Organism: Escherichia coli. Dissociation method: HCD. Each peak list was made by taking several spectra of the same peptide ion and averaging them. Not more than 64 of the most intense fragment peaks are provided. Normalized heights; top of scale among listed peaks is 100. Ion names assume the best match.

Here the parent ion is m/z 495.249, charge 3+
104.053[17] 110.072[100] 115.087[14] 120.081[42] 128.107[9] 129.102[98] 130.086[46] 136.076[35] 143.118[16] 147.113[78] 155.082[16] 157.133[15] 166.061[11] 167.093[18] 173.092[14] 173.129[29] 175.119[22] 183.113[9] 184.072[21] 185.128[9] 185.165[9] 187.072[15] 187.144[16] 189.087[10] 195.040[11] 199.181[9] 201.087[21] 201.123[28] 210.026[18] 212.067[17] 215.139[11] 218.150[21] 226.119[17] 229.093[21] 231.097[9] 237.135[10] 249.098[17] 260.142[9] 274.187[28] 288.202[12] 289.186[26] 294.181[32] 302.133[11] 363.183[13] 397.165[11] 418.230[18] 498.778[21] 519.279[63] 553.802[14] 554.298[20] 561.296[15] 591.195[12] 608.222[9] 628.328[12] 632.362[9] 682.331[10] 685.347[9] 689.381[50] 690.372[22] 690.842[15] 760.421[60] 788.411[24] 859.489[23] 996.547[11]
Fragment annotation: y1 147.113 | y2 218.150 | y3 289.186 | y4 418.230 | y5 519.279 | y5++ 260.142 | y6 632.362 | y7 689.381 | y8 760.421 | y9 859.489 | y10 996.547 | y10++ 498.778 | y12++ 628.328 | y13++ 685.347 | b2 229.093 | y1-H2O 129.102 | y1-NH3 130.086 | y2-NH3 201.123 | y11-H2O++ 553.802 | y11-NH3++ 554.298 | b2-NH3 212.067 | b5-NH3 608.222 | internal EA-CO 173.092 | internal IT-CO 187.144 | internal EA 201.087 | internal IT 215.139 | internal TE 231.097 | internal HV 237.135 | internal TEA 302.133 | internal MQH 397.165 | Imm-M 104.053 | Imm-H 110.072
Suggested sequence: NNMQHVAGITEAAK
Assignment confidence: high, 99%
Modified residues: none
Chemical formula: C61H102N20O21S
Explained intensity: 61%
Source protein: Maltodextrin glucosidase (malZ, P21517)
Residues: 349-362
Species: Escherichia coli